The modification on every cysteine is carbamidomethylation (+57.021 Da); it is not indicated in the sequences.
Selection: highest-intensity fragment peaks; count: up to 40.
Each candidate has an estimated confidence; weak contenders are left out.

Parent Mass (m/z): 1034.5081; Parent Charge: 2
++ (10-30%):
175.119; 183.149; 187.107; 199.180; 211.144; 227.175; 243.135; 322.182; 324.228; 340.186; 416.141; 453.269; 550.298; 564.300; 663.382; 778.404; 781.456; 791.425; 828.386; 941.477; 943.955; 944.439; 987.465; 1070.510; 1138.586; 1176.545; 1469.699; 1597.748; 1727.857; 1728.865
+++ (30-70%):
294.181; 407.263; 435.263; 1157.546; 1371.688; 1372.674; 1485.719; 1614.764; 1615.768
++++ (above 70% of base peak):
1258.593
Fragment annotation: 1258.593 -> y10 | 1485.719 -> y12 | 1157.546 -> y9 | 1615.768 -> y13 isotope | 1614.764 -> y13 | 1371.688 -> y11 | 564.300 -> b5-H2O | 243.135 -> internal LE | 941.477 -> y7 | 663.382 -> y5 | 1728.865 -> y14 isotope | 791.425 -> b7-H2O | 1070.510 -> y8 | 453.269 -> b4 | 183.149 -> internal PL-CO | 211.144 -> internal PL | 1727.857 -> y14 | 175.119 -> y1 | 340.186 -> b3 | 550.298 -> y4 | 199.180 -> internal LL-CO | 324.228 -> internal PLL | 227.175 -> internal LL | 1597.748 -> y13-NH3 | 778.404 -> y6
Potential peptides:
  EPLLENLTSEYDLDLFR selected as M+1, 90%
Mods: none
Elemental formula: C93H143N21O32
Share of listed intensity explained: 69%
Bonds covered: 12 of 16
Observed mass: 2067.002 Da (M+1 peak)
Stretches of unproven order: E1-L3, D14-F16

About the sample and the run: Sample source (organism): Cricetulus griseus. Conditions of this sample: strain: CHO-K1 (monoclonal antibody producing); material: cells; medium: SFM-II; treatment: temperature shift to 31 °C. Peptides were produced with trypsin as the protease. How were the spectra acquired? On Orbitrap Eclipse, using HCD.